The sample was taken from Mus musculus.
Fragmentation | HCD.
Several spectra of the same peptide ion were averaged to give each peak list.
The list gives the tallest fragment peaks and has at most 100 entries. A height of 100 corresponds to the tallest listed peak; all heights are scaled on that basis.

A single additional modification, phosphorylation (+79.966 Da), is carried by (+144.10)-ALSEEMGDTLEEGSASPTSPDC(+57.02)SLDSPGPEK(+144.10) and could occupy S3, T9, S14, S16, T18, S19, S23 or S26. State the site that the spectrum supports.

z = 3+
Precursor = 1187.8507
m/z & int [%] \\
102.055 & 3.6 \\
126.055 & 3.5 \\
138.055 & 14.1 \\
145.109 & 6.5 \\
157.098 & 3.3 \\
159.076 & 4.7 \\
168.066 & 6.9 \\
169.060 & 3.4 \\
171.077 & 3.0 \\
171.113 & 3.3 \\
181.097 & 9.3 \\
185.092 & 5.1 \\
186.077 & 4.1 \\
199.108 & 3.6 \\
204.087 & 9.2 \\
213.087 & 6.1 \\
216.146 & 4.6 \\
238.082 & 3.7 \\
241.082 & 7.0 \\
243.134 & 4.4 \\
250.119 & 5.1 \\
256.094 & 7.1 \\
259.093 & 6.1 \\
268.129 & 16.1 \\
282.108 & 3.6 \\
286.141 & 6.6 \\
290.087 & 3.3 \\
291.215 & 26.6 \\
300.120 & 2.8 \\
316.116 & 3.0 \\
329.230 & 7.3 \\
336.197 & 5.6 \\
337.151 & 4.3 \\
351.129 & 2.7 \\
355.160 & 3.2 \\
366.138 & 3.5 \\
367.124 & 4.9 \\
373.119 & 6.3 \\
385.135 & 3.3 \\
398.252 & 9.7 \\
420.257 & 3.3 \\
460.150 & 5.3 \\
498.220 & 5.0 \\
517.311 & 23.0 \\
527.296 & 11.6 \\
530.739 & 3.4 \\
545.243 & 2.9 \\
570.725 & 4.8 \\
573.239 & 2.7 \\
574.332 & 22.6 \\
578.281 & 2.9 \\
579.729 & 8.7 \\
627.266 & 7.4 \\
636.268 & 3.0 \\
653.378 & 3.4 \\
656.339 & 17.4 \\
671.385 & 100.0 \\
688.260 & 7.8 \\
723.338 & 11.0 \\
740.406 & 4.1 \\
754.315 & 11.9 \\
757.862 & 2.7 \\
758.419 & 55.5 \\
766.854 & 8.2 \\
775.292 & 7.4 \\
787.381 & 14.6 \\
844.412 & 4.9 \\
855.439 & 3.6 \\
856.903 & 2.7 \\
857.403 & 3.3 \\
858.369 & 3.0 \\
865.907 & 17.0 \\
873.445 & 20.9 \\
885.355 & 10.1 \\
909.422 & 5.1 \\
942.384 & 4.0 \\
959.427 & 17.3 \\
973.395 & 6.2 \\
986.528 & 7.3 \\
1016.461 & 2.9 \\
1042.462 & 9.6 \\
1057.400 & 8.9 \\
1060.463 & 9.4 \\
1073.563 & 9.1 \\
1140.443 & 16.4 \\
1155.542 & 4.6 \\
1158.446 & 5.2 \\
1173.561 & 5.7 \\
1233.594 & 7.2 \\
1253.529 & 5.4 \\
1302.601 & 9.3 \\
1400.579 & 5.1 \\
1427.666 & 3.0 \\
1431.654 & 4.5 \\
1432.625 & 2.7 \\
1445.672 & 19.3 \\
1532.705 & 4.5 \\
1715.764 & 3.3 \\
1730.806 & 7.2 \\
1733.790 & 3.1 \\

The modification resides on S3; written in full, (+144.10)-ALS(+79.97)EEMGDTLEEGSASPTSPDC(+57.02)SLDSPGPEK(+144.10). Looking at b5 at 754.315, b6 at 885.355 and b8 at 1057.400, the match is with S3, not with T9. Checked against b5 at 754.315, b6 at 885.355 and b8 at 1057.400: S3 fits, no fit for S14. A modification at S3 accounts for b5 at 754.315, b6 at 885.355 and b8 at 1057.400, whereas one at S16 does not.

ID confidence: 99%
What each peak is: 102.06: immonium E | 145.11: cleaved tag | 157.10: SP-28 internal | 159.08: SA internal | 171.11: PT-28 internal | 181.10: PT-18 internal | 185.09: SP internal | 199.11: PT internal | 213.09: PD internal | 216.15: b1 | 241.08: EE-18 internal | 243.13: LE internal | 259.09: EE internal | 268.13: SPT-18 internal | 282.11: SPD-18 internal | 286.14: SPT internal | 291.22: y1 | 300.12: SPD internal | 316.12: EEG internal | 329.23: b2 | 336.20: y5^2+ | 373.12: PDC(+57.02) internal | 398.25: b3-98 | 420.26: y2 | 460.15: SPDC(+57.02) internal | 498.22: PTSPD internal | 517.31: y3 | 527.30: b4-98 | 573.24: PDC(+57.02)SL internal | 574.33: y4 | 653.38: y5-18 | 656.34: b5-98 | 671.39: y5 | 688.26: PDC(+57.02)SLD internal | 723.34: y12^2+ | 740.41: y6-18 | 754.32: b5 | 758.42: y6 | 766.85: y13^2+ | 787.38: b6-98 | 855.44: y7-18 | 856.90: y15-18^2+ | 857.40: y15-18^2+ M+1 | 865.91: y15^2+ | 873.45: y7 | 885.36: b6 | 909.42: y16^2+ | 942.38: b7 | 959.43: b8-98 | 986.53: y8 | 1057.40: b8 | 1073.56: y9 | 1140.44: b9-18 | 1158.45: b9 | 1173.56: b10-98 | 1233.59: y10 | 1253.53: b10-18 | 1302.60: b11-98 | 1400.58: b11 | 1427.67: y12-18 | 1431.65: b12-98 | 1445.67: y12 | 1532.71: y13 | 1730.81: y15